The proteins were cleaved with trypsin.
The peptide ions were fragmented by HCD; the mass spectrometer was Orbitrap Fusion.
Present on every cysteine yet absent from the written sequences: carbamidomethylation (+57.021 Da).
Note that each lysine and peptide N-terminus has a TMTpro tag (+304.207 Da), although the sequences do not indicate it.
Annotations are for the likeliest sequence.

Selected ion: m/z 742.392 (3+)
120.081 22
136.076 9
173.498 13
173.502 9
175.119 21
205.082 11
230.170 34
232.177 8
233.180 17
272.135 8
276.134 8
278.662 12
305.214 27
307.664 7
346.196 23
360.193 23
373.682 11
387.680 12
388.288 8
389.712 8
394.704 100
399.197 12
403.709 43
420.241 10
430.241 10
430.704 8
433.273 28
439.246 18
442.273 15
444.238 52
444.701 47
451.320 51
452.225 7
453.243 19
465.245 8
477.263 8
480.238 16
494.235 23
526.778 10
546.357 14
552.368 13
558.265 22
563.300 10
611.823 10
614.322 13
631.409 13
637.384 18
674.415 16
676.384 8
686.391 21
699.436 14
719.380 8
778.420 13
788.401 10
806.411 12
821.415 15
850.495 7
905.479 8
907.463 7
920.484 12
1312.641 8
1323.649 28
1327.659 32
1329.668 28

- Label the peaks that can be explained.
  y1 +K at 451.320; y3 +GE at 637.384; y5 +NV at 850.495; b1 +D at 420.241; b2 +G at 477.263; b3 +H at 614.322; b3(2+) at 307.664; b4(2+) +C at 387.680; b5(2+) +N at 444.701; b6(2+) +V at 494.235; b7(2+) +Q at 558.265; F immonium at 120.081; intact tag at 305.214

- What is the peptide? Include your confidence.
  1. DGHCNVQFINVGEK, probability 99%

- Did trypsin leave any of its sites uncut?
  It has none.

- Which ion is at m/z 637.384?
  m/z 637.384 = y3; the last 3 residues (GEK), charge 1+.

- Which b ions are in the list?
  b1, b2, b3, b4, b5, b6 and b7.